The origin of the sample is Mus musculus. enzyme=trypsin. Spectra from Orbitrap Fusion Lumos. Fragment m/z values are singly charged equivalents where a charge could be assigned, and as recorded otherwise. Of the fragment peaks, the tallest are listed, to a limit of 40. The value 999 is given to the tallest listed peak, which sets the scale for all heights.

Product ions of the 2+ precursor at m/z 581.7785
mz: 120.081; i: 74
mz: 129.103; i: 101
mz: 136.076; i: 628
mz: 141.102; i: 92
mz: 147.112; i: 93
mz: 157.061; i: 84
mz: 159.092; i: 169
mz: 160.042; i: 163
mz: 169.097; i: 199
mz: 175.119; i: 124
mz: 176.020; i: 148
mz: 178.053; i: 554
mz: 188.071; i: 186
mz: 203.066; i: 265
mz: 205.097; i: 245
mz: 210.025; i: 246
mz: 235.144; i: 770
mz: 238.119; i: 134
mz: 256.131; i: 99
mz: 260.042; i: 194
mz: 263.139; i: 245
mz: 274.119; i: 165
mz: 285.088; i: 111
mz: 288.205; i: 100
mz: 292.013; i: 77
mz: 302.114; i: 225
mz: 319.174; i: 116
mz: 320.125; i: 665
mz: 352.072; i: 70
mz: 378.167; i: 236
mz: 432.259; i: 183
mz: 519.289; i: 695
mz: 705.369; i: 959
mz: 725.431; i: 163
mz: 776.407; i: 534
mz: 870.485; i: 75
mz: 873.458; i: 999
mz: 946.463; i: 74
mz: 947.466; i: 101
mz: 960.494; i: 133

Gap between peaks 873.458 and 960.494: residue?
Observed 87.036, residue mass 87.032, matched to serine (S).

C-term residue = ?
That is arginine (R).

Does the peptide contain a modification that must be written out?
No, none.

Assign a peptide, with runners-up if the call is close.
SDSPAWSLSGR
Probability correct: 99%

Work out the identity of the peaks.
imm. W at 159.092; y1 at 175.119; b2 at 203.066; int SPA-H2O at 238.119; int SPA at 256.131; y3 at 319.174; y4 at 432.259; y5 at 519.289; y6 at 705.369; y7 at 776.407; y8 at 873.458; y9 at 960.494

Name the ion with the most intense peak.
The peak at m/z 873.458 belongs to y8, i.e. the last 8 residues (PAWSLSGR), charge 1+.

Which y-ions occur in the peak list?
y1, y3, y4, y5, y6, y7, y8 and y9.